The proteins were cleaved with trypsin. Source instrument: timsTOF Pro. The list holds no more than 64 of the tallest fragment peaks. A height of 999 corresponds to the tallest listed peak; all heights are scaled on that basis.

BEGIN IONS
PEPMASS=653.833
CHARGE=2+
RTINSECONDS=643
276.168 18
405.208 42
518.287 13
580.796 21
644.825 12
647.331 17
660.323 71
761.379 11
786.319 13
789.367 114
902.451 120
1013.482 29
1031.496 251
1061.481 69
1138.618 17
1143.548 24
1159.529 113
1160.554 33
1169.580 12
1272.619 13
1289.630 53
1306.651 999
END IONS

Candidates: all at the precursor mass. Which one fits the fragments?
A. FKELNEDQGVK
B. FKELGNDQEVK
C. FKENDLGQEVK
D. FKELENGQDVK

FKELENGQDVK, candidate D. b and y ions matched in the spectrum: 9 for A, 8 for B, 6 for C and 11 for D.

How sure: confident, 99%
Fragment annotation: 276.168 b2, 405.208 b3, 518.287 b4, 644.825 precursor-H2O++, 647.331 b5, 660.323 y6, 761.379 b6, 789.367 y7, 902.451 y8, 1013.482 y9-H2O, 1031.496 y9, 1061.481 b9, 1143.548 b10-NH3, 1160.554 b10, 1306.651 precursor